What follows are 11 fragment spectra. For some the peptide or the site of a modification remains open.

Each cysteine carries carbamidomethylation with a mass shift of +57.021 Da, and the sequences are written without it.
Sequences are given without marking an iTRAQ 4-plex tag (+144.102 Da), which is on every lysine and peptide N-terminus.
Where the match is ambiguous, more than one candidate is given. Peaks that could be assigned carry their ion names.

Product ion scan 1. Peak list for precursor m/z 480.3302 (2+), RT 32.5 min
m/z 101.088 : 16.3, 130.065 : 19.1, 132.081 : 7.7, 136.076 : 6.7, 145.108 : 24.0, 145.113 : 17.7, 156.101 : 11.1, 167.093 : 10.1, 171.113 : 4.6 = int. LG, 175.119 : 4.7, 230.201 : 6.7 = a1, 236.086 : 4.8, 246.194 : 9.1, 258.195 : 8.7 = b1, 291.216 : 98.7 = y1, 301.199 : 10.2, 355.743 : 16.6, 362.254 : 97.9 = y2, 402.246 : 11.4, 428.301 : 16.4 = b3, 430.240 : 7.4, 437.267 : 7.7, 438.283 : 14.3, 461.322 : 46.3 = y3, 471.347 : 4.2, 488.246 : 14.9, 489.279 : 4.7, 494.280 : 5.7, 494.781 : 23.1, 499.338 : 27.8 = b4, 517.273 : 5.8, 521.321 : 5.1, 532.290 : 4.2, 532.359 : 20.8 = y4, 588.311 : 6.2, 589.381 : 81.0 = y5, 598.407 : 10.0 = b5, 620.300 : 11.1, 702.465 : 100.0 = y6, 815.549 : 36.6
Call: ILGAVAK [very likely]
Cleavages seen: 6 of 6
Neutral mass: 958.646 Da

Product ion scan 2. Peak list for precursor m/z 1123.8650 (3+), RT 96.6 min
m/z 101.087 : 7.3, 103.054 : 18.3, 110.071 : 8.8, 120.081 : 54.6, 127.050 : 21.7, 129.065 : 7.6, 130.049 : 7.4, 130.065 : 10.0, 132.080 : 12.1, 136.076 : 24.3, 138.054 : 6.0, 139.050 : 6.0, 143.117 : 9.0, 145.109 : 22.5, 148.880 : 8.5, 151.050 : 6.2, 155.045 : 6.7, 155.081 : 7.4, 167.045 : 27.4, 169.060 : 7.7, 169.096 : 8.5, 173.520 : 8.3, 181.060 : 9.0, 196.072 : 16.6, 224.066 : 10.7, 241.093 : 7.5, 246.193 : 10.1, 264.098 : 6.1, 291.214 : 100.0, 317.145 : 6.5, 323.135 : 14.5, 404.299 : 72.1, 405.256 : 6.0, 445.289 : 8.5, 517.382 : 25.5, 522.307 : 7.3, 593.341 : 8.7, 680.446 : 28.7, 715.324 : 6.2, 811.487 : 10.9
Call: no confident match
Neutral mass: 3368.573 Da

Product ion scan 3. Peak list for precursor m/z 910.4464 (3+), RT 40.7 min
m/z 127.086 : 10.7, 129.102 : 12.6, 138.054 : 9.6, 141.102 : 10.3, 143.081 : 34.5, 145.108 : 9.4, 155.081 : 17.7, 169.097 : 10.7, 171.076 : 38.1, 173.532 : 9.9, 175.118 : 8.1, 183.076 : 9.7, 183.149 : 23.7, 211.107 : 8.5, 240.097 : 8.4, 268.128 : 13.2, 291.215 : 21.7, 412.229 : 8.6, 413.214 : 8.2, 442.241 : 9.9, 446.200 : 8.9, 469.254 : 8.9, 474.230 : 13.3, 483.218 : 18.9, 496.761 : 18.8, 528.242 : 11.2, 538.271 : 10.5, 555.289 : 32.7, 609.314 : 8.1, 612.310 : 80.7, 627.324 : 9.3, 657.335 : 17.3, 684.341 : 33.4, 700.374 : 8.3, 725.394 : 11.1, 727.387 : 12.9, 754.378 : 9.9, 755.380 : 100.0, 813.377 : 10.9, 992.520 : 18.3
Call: unknown
Neutral mass: 2728.317 Da

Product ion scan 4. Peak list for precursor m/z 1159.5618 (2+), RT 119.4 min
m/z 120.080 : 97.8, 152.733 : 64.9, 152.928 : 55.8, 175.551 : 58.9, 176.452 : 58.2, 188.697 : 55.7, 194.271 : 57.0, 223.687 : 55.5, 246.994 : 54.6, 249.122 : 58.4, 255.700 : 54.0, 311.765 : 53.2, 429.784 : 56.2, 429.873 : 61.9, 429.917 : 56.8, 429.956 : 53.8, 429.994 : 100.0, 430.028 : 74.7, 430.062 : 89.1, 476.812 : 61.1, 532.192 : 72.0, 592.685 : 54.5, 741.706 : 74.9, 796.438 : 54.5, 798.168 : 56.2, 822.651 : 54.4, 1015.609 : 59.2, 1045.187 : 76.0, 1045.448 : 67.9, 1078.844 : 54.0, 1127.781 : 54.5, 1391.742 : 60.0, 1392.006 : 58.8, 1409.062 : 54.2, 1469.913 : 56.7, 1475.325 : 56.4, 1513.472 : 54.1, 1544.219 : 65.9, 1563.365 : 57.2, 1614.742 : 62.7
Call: no reliable match
Neutral mass: 2317.109 Da

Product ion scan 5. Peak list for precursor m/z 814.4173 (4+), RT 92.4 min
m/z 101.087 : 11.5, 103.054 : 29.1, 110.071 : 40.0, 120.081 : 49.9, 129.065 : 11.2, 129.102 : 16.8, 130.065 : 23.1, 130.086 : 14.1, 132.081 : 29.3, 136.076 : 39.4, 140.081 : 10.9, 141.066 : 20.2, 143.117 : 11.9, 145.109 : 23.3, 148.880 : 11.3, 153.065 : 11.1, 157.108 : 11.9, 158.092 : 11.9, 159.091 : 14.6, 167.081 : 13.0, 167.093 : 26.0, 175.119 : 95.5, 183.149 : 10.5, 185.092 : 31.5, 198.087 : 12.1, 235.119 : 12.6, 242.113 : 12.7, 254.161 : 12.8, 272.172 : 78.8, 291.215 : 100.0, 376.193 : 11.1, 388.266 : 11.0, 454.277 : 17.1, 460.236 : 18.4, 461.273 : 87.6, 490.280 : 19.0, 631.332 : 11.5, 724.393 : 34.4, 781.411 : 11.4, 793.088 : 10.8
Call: unknown
Neutral mass: 3253.640 Da

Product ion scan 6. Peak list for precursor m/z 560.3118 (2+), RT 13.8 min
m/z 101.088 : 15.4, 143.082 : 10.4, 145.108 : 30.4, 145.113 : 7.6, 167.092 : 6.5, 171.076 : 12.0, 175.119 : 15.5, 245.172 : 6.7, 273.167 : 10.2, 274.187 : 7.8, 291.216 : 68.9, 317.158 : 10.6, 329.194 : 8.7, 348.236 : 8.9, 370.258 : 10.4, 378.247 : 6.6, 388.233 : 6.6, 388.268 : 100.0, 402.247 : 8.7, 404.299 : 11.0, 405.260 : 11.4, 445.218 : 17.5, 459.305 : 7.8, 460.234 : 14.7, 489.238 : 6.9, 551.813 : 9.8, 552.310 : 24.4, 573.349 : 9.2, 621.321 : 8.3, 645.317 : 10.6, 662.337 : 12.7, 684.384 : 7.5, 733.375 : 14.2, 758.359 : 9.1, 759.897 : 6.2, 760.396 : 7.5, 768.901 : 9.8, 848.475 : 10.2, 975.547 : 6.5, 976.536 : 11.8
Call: no reliable match
Neutral mass: 1118.609 Da

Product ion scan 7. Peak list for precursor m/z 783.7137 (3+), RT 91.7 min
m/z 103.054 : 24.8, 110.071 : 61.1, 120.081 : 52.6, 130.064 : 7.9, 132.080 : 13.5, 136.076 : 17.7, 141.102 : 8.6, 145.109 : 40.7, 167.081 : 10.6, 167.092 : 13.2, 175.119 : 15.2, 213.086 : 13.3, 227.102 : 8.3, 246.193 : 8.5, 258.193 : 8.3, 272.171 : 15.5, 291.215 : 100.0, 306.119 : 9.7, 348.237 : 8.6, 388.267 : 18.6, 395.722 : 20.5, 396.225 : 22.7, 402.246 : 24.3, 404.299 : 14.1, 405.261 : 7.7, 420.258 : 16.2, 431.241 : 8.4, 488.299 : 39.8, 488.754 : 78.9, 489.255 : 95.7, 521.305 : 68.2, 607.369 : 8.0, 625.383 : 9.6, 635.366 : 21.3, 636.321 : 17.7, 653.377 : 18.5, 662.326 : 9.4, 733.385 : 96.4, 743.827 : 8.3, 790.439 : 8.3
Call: no confident match
Neutral mass: 2348.119 Da

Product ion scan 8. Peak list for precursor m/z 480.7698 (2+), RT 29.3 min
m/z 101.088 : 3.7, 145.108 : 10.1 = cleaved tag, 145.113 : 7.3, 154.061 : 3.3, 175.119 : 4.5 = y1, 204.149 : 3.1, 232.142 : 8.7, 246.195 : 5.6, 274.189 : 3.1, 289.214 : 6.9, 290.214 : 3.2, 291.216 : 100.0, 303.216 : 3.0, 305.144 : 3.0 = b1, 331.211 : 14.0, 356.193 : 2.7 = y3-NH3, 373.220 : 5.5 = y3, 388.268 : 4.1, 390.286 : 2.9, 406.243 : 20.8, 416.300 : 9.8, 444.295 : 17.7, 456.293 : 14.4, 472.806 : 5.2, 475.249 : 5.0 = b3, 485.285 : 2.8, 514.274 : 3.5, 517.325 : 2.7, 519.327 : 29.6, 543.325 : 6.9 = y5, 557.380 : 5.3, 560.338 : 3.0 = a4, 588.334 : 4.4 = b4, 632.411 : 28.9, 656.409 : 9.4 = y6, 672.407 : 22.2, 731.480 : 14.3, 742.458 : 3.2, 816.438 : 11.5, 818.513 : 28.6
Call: CLGIPTR [very likely]
Cleavages seen: 5 of 6
Neutral mass: 959.525 Da

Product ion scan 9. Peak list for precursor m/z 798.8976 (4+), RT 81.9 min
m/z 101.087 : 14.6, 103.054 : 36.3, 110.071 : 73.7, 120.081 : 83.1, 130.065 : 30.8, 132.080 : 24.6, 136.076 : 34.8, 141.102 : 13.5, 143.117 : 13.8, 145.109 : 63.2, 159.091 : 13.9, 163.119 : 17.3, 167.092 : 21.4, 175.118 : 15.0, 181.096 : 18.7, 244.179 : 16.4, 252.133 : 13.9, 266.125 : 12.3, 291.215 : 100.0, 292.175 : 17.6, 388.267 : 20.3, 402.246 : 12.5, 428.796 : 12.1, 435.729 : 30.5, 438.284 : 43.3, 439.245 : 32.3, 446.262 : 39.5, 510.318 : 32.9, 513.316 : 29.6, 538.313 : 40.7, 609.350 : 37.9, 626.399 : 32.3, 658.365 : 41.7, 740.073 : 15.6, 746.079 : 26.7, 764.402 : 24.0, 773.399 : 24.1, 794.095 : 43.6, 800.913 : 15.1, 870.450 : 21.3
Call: not identified
Neutral mass: 3191.561 Da

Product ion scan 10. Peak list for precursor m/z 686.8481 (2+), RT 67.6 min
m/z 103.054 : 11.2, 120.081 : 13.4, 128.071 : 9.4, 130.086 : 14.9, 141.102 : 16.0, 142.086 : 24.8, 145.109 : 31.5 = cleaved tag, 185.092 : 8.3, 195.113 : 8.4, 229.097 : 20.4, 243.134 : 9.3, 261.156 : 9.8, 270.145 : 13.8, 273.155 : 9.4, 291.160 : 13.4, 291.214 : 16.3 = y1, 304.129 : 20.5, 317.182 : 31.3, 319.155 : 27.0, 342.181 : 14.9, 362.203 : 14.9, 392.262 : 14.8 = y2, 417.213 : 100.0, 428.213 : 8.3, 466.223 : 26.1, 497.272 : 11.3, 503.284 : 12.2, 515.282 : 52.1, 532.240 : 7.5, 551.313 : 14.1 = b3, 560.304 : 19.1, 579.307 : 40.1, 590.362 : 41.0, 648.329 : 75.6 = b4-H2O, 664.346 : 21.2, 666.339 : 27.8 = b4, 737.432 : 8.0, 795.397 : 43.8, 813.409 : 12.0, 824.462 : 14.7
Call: RYSDAEDTK [toss-up]
Neutral mass: 1371.682 Da

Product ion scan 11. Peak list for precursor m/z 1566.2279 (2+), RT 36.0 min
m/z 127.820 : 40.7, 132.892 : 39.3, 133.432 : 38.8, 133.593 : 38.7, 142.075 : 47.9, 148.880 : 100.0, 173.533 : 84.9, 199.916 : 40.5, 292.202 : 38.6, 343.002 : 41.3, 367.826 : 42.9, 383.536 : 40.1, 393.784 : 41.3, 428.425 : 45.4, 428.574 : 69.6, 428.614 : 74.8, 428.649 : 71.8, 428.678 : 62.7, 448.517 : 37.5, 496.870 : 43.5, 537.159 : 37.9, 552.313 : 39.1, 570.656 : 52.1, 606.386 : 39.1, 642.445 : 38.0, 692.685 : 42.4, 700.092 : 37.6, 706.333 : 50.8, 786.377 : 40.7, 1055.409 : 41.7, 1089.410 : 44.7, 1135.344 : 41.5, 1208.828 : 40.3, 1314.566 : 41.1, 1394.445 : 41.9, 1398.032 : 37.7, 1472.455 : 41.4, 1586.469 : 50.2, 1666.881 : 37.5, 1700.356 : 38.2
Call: not identified
Neutral mass: 3130.441 Da

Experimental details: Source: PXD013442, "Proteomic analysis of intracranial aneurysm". In terms of species, the sample is from Homo sapiens. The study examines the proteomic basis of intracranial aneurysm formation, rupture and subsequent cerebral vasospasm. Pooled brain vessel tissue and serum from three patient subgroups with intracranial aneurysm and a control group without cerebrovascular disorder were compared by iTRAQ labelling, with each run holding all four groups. The peptides result from digestion with trypsin. Acquired on LTQ Orbitrap with HCD.